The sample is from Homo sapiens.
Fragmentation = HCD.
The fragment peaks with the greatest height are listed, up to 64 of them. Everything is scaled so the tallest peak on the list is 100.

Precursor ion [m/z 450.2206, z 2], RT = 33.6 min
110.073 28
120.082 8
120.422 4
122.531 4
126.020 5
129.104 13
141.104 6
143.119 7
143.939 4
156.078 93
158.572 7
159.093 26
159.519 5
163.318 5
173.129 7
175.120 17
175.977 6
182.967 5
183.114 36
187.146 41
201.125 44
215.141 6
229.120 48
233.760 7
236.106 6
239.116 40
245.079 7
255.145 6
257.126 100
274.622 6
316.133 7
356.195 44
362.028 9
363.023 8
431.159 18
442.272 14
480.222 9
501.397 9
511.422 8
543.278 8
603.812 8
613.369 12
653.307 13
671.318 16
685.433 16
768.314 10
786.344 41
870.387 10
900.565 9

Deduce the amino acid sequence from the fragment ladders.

Since the precursor at m/z 450.2206 has charge 2+, its neutral mass is 898.427 Da.

Here is the y series, read from the C-terminus and starting from water plus a proton (19.018):
y1 156.078: +137.060 = H
y2 257.126: +101.048 = T
y3 356.195: +99.069 = V
y5 671.318: +315.123 = a gap, perhaps E + W
y6 786.344: +115.026 = D
MH+ minus the last y ion: 113.09 = L/I

Reading, N- to C-terminus: LD<gap 315.123>VTH (unresolved stretches are given as masses). Each L may be isoleucine.

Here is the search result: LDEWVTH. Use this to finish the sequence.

315.123: EW, 315.122 by calculation
Calculated mass 898.418 Da; observed 898.427 Da.

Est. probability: 0.98
Peak identities: y1 at 156.078, y2 at 257.126, y3 at 356.195, y5 at 671.318, y6 at 786.344, b2 at 229.120, y2-H2O at 239.116, y5-H2O at 653.307, a2 at 201.125, internal DE at 245.079, internal EW at 316.133, internal DEW at 431.159, H immonium at 110.073, W immonium at 159.093